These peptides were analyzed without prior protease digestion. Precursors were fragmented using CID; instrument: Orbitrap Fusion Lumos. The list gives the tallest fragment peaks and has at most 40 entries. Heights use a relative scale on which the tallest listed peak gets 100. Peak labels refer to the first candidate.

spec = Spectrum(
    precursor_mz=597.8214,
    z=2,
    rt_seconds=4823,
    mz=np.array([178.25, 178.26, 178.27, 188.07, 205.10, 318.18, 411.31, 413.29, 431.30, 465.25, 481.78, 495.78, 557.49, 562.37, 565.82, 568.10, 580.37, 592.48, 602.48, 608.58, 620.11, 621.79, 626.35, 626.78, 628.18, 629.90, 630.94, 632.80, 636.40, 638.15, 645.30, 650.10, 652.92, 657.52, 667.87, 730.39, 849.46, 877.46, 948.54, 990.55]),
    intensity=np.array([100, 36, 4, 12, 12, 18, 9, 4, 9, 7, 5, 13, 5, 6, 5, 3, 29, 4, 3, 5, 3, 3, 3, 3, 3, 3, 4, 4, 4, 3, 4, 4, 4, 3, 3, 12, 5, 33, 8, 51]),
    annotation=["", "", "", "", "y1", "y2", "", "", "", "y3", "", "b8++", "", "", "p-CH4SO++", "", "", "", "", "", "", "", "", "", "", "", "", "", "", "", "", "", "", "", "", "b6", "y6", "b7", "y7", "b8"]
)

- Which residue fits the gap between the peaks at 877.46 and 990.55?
  The residue matching the gap of 113.09 is leucine or isoleucine (L/I), residue mass 113.08.

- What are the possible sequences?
  M[+15.9949]VVDRLFLW (99%)